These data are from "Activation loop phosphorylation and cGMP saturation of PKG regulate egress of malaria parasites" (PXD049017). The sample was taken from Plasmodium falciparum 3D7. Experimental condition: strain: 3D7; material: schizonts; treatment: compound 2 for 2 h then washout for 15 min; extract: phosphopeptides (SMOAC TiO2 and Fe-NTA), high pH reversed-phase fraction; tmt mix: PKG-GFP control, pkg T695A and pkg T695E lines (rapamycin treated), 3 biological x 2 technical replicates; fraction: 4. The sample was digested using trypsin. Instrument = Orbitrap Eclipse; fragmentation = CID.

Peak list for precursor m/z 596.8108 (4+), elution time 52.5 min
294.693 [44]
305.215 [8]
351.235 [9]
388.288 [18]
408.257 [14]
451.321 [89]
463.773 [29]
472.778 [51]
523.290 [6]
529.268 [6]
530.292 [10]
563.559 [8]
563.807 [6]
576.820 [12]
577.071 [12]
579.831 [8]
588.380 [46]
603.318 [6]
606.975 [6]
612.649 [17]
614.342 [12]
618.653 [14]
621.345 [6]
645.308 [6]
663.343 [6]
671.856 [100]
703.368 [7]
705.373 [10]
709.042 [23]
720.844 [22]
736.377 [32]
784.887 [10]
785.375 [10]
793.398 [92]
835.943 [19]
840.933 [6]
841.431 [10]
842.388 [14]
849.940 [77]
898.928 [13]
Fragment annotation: y1 (451.321), y2 (588.380), y2^2 (294.693), y3^2 (351.235), y4^2 (408.257), y5^2 (472.778), y6^2 (530.292), b6^2 (523.290), b7^2 (579.831), b9^2 (720.844), b11^2 (842.388), b12^2 (898.928), b13^3 (645.308), y5-H2O^2 (463.773), y8-H3PO4^2 (621.345), b8-H3PO4^2 (614.342), b9-H3PO4^2 (671.856), b10-H3PO4^2 (736.377), b11-H3PO4^2 (793.398), b12-H3PO4^2 (849.940), cleaved tag (305.215)
Proposed peptides:
1. (tmtpro)-LNNNRELS(ph)DENLHK(tmtpro), 0.99
Mods: a TMTpro tag on the N-terminus, phosphorylation on S8 and a TMTpro tag on K14
Calculated mass: 2383.2142 Da
Precursor error: -0.1 ppm
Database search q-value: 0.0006
Residues the ladder does not order: L1-E6